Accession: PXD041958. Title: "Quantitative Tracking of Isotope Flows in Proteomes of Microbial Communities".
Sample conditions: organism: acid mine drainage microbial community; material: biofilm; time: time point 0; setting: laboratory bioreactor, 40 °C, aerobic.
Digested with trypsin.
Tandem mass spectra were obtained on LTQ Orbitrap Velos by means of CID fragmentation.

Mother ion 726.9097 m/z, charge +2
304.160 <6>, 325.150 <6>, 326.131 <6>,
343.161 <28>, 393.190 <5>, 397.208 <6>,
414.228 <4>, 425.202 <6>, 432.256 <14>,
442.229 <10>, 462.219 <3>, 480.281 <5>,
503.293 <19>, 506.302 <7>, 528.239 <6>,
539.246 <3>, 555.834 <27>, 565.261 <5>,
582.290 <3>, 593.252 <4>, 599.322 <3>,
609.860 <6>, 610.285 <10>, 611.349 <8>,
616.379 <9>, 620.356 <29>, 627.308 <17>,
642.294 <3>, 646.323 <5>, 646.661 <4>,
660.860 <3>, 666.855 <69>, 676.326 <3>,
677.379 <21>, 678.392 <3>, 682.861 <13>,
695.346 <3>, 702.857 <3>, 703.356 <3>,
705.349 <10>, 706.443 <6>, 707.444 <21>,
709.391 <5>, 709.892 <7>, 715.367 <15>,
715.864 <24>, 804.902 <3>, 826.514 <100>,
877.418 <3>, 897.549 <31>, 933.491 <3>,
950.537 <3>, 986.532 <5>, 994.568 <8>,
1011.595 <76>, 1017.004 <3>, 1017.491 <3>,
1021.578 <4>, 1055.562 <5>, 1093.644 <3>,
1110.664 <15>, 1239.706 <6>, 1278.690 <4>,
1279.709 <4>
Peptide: VNEVNAPILAKER
Probability correct: 0.50
Alternative assignments: VNEVNAPLLAKER (prob. 0.50)
Fragment assignments for the leading candidate:
304.160 <6> "y2", 325.150 <6> "b3-H2O", 326.131 <6> "b3-NH3",
343.161 <28> "b3", 393.190 <5> "n/a", 397.208 <6> "n/a",
414.228 <4> "n/a", 425.202 <6> "b4-NH3", 432.256 <14> "y3",
442.229 <10> "b4", 462.219 <3> "n/a", 480.281 <5> "n/a",
503.293 <19> "y4", 506.302 <7> "y9++", 528.239 <6> "n/a",
539.246 <3> "b5-NH3", 555.834 <27> "y10++", 565.261 <5> "n/a",
582.290 <3> "n/a", 593.252 <4> "n/a", 599.322 <3> "n/a",
609.860 <6> "n/a", 610.285 <10> "b6-NH3", 611.349 <8> "y11-H2O++",
616.379 <9> "y5", 620.356 <29> "y11++", 627.308 <17> "b6",
642.294 <3> "n/a", 646.323 <5> "n/a", 646.661 <4> "n/a",
660.860 <3> "n/a", 666.855 <69> "n/a", 676.326 <3> "n/a",
677.379 <21> "y12++", 678.392 <3> "n/a", 682.861 <13> "n/a",
695.346 <3> "n/a", 702.857 <3> "n/a", 703.356 <3> "n/a",
705.349 <10> "n/a", 706.443 <6> "n/a", 707.444 <21> "n/a",
709.391 <5> "n/a", 709.892 <7> "n/a", 715.367 <15> "n/a",
715.864 <24> "n/a", 804.902 <3> "n/a", 826.514 <100> "y7",
877.418 <3> "n/a", 897.549 <31> "y8", 933.491 <3> "n/a",
950.537 <3> "b9", 986.532 <5> "n/a", 994.568 <8> "y9-NH3",
1011.595 <76> "y9", 1017.004 <3> "n/a", 1017.491 <3> "n/a",
1021.578 <4> "b10", 1055.562 <5> "n/a", 1093.644 <3> "y10-NH3",
1110.664 <15> "y10", 1239.706 <6> "y11", 1278.690 <4> "n/a",
1279.709 <4> "n/a"